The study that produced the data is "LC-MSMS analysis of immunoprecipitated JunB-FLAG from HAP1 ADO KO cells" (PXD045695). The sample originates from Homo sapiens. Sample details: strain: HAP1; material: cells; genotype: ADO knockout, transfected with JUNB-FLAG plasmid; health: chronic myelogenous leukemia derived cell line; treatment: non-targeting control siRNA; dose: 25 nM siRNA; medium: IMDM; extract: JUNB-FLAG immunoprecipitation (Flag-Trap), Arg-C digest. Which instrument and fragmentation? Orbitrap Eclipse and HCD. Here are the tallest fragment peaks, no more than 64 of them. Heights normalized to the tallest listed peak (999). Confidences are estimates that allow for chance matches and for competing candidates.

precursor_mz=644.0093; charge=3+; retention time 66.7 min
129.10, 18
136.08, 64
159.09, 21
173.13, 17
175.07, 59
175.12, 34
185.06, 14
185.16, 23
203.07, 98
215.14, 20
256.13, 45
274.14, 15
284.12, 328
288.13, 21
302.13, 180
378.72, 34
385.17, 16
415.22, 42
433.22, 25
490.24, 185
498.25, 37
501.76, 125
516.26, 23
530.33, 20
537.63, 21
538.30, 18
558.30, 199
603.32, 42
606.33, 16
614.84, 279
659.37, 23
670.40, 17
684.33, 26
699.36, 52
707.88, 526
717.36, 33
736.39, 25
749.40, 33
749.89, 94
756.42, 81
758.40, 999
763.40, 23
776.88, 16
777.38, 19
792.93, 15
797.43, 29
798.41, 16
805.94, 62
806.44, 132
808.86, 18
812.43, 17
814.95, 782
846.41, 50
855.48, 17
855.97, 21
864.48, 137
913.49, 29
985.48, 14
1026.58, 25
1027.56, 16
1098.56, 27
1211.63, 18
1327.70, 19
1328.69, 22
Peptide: DSVLTWLLRENLGGNSR
Match confidence: near certain
Molecular formula: C83H136N26O27 | Precursor error: -0.4 ppm | Share of listed intensity explained: 87% | Backbone bonds with an ion: 13 of 16 | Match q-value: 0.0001
Assigned peaks:
m/z 159.09: Imm-W
m/z 175.07: a2
m/z 175.12: y1
m/z 185.06: b2-H2O
m/z 203.07: b2
m/z 215.14: int LT
m/z 274.14: a3
m/z 284.12: b3-H2O
m/z 288.13: int TW
m/z 302.13: b3
m/z 415.22: b4
m/z 433.22: y4
m/z 490.24: y5
m/z 498.25: b5-H2O
m/z 501.76: y9 2+
m/z 516.26: b5
m/z 558.30: y10 2+
m/z 603.32: y6
m/z 606.33: y11-NH3 2+
m/z 614.84: y11 2+
m/z 684.33: b6-H2O
m/z 707.88: y12 2+
m/z 717.36: y7
m/z 749.40: b13 2+
m/z 749.89: y13-NH3 2+
m/z 758.40: y13 2+
m/z 805.94: y14-H2O 2+
m/z 806.44: y14-NH3 2+
m/z 814.95: y14 2+
m/z 846.41: y8
m/z 855.48: y15-H2O 2+
m/z 855.97: y15-NH3 2+
m/z 864.48: y15 2+
m/z 985.48: y9-NH3
m/z 1098.56: y10-NH3
m/z 1327.70: b11